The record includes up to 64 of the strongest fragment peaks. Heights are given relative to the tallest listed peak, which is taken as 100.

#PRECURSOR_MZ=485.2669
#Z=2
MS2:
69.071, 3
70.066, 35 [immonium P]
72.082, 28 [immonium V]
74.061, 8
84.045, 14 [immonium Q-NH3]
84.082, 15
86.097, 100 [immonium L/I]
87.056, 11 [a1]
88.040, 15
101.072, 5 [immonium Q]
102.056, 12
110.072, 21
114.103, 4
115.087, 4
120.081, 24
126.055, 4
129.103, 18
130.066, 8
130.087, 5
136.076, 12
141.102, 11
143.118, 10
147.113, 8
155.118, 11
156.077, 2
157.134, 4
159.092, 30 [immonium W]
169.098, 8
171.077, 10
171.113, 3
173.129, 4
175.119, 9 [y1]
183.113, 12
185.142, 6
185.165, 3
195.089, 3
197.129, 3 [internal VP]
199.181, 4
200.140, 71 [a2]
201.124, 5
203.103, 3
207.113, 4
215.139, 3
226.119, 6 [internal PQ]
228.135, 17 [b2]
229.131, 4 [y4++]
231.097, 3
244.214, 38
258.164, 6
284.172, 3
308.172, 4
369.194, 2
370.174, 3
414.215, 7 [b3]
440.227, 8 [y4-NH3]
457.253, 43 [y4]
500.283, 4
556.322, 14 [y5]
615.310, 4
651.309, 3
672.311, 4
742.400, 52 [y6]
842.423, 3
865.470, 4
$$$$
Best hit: NIWVPQGR
Probability: 90%
Theoretical neutral mass: 968.5192 Da | Mass error: +0.0 ppm | Explained intensity: 57% | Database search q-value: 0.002 | Protein: Bile salt-activated lipase (Cel, Q64285) | Measured neutral mass: 968.519 Da | Peptide ends: one end was not made by the enzyme | Residues whose order the peaks leave open: N1-I2, P5-G7

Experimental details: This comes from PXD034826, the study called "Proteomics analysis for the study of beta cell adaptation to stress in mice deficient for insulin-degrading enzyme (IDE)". Sample from Mus musculus. Sample details: strain: NOD; material: pancreatic islets. Enzymatic digestion was performed using trypsin. The instrument was timsTOF. Charge deconvolution was applied to those fragments whose charge was readable.